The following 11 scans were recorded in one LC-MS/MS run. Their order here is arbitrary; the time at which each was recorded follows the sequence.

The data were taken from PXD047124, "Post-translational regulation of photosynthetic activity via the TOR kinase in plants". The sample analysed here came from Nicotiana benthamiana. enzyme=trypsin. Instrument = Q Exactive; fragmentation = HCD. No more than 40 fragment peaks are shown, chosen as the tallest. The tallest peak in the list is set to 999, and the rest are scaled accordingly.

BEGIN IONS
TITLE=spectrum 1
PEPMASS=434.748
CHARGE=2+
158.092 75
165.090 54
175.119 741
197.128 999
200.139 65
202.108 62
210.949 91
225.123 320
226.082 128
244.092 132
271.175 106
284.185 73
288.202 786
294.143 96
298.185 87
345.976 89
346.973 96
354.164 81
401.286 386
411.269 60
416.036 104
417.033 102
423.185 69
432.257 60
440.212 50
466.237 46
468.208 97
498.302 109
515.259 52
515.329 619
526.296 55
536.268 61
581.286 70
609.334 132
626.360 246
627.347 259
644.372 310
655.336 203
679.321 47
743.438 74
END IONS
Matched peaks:
m/z 175.119: y1 +R
m/z 288.202: y2 +L
m/z 401.286: y3 +I
m/z 515.329: y4 +N
m/z 644.372: y5 +E
m/z 225.123: b2 +(pyro)-QL
m/z 354.164: b3 +E
m/z 468.208: b4 +N
m/z 581.286: b5 +I
m/z 158.092: y1-NH3
m/z 271.175: y2-NH3
m/z 498.302: y4-NH3
m/z 626.360: y5-H2O
m/z 627.347: y5-NH3
m/z 197.128: a2
m/z 440.212: a4
m/z 226.082: int. EN-H2O
m/z 244.092: int. EN
Assignment: (pyro)-QLENILR, 0.98
RT: 37.2 min

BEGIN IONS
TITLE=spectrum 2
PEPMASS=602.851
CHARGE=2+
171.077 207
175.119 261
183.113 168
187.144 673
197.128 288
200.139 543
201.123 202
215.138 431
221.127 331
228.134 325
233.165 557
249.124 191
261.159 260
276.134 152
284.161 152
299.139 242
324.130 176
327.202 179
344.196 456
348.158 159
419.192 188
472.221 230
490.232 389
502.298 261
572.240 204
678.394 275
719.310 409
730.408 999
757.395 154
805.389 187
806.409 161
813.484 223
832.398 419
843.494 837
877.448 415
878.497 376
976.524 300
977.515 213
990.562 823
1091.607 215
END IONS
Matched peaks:
m/z 502.298: y5
m/z 730.408: y7 +EV
m/z 843.494: y8 +L
m/z 990.562: y9 +F
m/z 1091.607: y10 +T
m/z 215.138: b2 +LT
m/z 200.139: y2-H2O
m/z 201.123: y2-NH3
m/z 197.128: b2-H2O
m/z 344.196: b3-H2O
m/z 187.144: a2
Assignment: LTFLEVNGLAK, 0.99
RT: 34.2 min

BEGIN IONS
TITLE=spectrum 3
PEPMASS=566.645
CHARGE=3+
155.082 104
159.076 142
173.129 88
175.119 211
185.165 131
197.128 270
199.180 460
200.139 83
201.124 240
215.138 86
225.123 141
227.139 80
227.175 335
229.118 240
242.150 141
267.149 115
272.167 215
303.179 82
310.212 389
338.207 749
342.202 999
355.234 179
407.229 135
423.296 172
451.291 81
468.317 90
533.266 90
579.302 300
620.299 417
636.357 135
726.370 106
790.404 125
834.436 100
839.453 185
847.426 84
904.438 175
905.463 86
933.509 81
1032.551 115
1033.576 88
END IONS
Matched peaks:
m/z 175.119: y1 +R
m/z 303.179: y2 +Q
m/z 533.266: y4 +TE
m/z 620.299: y5 +S
m/z 790.404: y7 +GL
m/z 904.438: y8 +N
m/z 579.302: y11^2 +PGV
m/z 159.076: b2 +SA
Assignment: SALVGLPGVNGLSTEQR, 0.99
RT: 32.8 min

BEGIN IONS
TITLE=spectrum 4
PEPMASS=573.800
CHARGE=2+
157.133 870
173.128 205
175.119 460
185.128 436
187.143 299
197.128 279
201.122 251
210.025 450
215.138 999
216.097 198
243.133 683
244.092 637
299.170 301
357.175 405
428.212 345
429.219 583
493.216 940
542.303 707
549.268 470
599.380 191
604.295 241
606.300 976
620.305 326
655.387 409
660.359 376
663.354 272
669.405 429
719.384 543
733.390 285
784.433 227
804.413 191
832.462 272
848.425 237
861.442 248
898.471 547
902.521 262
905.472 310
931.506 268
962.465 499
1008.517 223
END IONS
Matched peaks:
m/z 175.119: y1 +R
m/z 493.216: y4 +GNM(ox)
m/z 606.300: y5 +L
m/z 719.384: y6 +L
m/z 848.425: y7 +E
m/z 962.465: y8 +N
m/z 185.128: b2 +AI
m/z 299.170: b3 +N
m/z 428.212: b4 +E
m/z 429.219: y4-CH4SO
m/z 542.303: y5-CH4SO
m/z 655.387: y6-CH4SO
m/z 898.471: y8-CH4SO
m/z 157.133: a2
m/z 357.175: int. INE
Assignment: AINELLGNM(ox)R, 0.99
RT: 20.9 min

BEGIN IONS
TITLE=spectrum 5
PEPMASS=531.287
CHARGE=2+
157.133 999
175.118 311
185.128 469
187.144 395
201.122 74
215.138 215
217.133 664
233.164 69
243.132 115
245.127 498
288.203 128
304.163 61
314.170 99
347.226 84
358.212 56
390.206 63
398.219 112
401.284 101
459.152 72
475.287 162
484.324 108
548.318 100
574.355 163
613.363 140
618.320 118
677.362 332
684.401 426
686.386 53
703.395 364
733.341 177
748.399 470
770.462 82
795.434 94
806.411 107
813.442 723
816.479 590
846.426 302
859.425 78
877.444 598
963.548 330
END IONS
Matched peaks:
m/z 175.118: y1 +R
m/z 288.203: y2 +L
m/z 401.284: y3 +L
m/z 548.318: y4 +M(ox)
m/z 677.362: y5 +E
m/z 748.399: y6 +A
m/z 877.444: y7 +E
m/z 185.128: b2 +AL
m/z 314.170: b3 +E
m/z 484.324: y4-CH4SO
m/z 613.363: y5-CH4SO
m/z 684.401: y6-CH4SO
m/z 813.442: y7-CH4SO
m/z 859.425: y7-H2O
m/z 157.133: a2
Assignment: ALEAEM(ox)LLR, 0.99
RT: 25.3 min

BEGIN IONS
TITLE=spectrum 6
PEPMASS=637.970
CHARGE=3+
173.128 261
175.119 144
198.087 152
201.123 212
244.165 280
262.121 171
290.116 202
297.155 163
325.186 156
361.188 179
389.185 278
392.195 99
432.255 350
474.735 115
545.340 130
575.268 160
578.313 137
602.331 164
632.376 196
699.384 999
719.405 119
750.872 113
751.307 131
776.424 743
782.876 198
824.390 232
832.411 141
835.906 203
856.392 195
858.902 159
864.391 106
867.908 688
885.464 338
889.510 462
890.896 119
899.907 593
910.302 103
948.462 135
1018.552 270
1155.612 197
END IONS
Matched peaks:
m/z 175.119: y1 +R
m/z 432.255: y4 +GTV
m/z 545.340: y5 +L
m/z 632.376: y6 +S
m/z 719.405: y7 +S
m/z 776.424: y8 +G
m/z 889.510: y9 +L
m/z 1018.552: y10 +E
m/z 1155.612: y11 +H
m/z 578.313: y11^2
m/z 782.876: y14^2 +DFM(ox)
m/z 856.392: y15^2 +M(ox)
m/z 899.907: y16^2 +S
m/z 201.123: b2 +IS
m/z 750.872: y14-CH4SO^2
m/z 824.390: y15-CH4SO^2
m/z 867.908: y16-CH4SO^2
m/z 890.896: y16-H2O^2
m/z 173.128: a2
Assignment: ISM(ox)DFM(ox)HELGSSLGTVR, 0.99
RT: 29.4 min

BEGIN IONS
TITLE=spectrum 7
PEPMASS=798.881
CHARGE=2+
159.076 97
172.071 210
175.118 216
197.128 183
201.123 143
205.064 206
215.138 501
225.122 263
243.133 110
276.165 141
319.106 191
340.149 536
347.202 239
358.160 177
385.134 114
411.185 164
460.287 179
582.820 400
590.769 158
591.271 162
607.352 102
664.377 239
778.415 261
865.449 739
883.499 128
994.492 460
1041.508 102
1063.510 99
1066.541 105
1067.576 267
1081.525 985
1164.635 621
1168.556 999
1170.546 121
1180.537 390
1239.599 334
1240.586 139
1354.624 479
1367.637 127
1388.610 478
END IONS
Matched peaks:
m/z 175.118: y1 +R
m/z 276.165: y2 +T
m/z 347.202: y3 +A
m/z 460.287: y4 +L
m/z 607.352: y5 +F
m/z 664.377: y6 +G
m/z 778.415: y7 +N
m/z 865.449: y8 +S
m/z 994.492: y9 +E
m/z 1081.525: y10 +S
m/z 1168.556: y11 +S
m/z 1239.599: y12 +A
m/z 1354.624: y13 +D
m/z 243.133: b2 +EL
m/z 358.160: b3 +D
m/z 1063.510: y10-H2O
m/z 225.122: b2-H2O
m/z 340.149: b3-H2O
m/z 411.185: b4-H2O
m/z 215.138: a2
m/z 159.076: int. AS
m/z 172.071: int. NG
Assignment: ELDASSESNGFLATR, 0.99
RT: 25.9 min

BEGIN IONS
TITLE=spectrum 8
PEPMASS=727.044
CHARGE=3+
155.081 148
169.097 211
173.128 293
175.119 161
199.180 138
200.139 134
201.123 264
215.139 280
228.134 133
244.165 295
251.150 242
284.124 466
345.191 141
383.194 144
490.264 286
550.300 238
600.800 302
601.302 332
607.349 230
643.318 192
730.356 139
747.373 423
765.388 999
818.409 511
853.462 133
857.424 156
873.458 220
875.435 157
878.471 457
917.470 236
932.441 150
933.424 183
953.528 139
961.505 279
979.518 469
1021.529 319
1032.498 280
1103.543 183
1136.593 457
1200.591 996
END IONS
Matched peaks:
m/z 244.165: y2 +PK
m/z 747.373: y6
m/z 818.409: y7 +A
m/z 917.470: y8 +V
m/z 1032.498: y9 +D
m/z 1103.543: y10 +A
m/z 1200.591: y11 +P
m/z 600.800: y11^2
m/z 1021.529: y19^2
m/z 251.150: b2 +HL
m/z 550.300: b5 +LGE
m/z 765.388: b7 +TN
m/z 383.194: b7^2
m/z 878.471: b8 +I
m/z 979.518: b9 +T
m/z 490.264: b9^2
m/z 601.302: y5-NH3
m/z 730.356: y6-NH3
m/z 1136.593: y11-CH4SO
m/z 961.505: b9-H2O
m/z 169.097: int. PA
m/z 200.139: int. NI-CO
m/z 215.139: int. IT
m/z 228.134: int. NI
m/z 284.124: int. PAD
Assignment: HLLGETNITPADVAENLM(ox)PK, 0.99
RT: 36.5 min

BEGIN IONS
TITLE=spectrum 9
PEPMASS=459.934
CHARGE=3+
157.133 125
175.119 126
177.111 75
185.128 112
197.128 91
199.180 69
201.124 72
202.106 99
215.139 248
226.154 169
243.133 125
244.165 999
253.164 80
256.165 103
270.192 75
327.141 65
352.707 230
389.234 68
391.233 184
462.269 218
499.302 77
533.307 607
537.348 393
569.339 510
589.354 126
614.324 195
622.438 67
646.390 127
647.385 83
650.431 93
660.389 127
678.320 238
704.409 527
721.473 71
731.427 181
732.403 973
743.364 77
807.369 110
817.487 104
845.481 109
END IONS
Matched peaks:
m/z 244.165: y2 +PK
m/z 391.233: y3 +F
m/z 462.269: y4 +A
m/z 533.307: y5 +A
m/z 646.390: y6 +L
m/z 270.192: b2 +IR
m/z 569.339: b5 +IEG
m/z 732.403: b6 +Y
m/z 845.481: b7 +L
m/z 226.154: y2-H2O
m/z 253.164: b2-NH3
m/z 704.409: a6
m/z 817.487: a7
m/z 157.133: int. LA-CO
m/z 185.128: int. LA
m/z 215.139: int. IE-CO
m/z 243.133: int. IE
m/z 256.165: int. LAA
Assignment: IRIEGYLAAFPK, 0.99
RT: 35.1 min

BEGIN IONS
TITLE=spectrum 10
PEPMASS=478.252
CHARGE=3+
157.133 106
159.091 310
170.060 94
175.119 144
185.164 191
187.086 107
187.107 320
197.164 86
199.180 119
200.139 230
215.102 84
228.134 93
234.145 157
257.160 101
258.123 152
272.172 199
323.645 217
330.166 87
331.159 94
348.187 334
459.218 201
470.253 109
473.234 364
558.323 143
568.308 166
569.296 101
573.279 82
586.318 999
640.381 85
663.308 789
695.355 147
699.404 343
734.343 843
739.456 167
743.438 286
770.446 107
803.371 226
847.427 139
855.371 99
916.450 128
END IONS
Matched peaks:
m/z 234.145: y2 +SK
m/z 348.187: y3 +N
m/z 663.308: y5 +WE
m/z 734.343: y6 +A
m/z 847.427: y7 +L
m/z 257.160: b2 +KQ
m/z 473.234: b4 +SE
m/z 586.318: b5 +I
m/z 699.404: b6 +L
m/z 770.446: b7 +A
m/z 331.159: y3-NH3
m/z 459.218: y4-H2O
m/z 323.645: y5-NH3^2
m/z 568.308: b5-H2O
m/z 569.296: b5-NH3
m/z 470.253: b8-NH3^2
m/z 558.323: a5
m/z 258.123: int. AW
m/z 330.166: int. SEI
m/z 159.091: imm(W)
Assignment: KQSEILAWENSK, 0.99
RT: 20.2 min

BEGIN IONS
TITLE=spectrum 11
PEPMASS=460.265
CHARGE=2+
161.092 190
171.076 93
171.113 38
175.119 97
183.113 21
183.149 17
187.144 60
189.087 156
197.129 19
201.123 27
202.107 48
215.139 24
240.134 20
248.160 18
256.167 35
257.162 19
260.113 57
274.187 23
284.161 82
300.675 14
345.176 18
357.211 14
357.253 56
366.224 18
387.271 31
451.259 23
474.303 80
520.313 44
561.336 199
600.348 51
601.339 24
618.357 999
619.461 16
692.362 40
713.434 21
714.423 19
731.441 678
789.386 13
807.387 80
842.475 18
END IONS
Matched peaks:
m/z 175.119: y1 +R
m/z 274.187: y2 +V
m/z 387.271: y3 +L
m/z 474.303: y4 +S
m/z 561.336: y5 +S
m/z 618.357: y6 +G
m/z 731.441: y7 +L
m/z 366.224: y7^2
m/z 189.087: b2 +ST
m/z 257.162: y2-NH3
m/z 600.348: y6-H2O
m/z 300.675: y6-H2O^2
m/z 713.434: y7-H2O
m/z 171.076: b2-H2O
m/z 284.161: b3-H2O
m/z 161.092: a2
m/z 451.259: parent-H2O^2
m/z 171.113: int. LG
m/z 183.113: int. SL-H2O
m/z 187.144: int. TL-CO
m/z 197.129: int. TL-H2O
m/z 201.123: int. SL
m/z 215.139: int. TL
m/z 345.176: int. LGSS
Assignment: STLGSSLVR, 0.99
RT: 16.8 min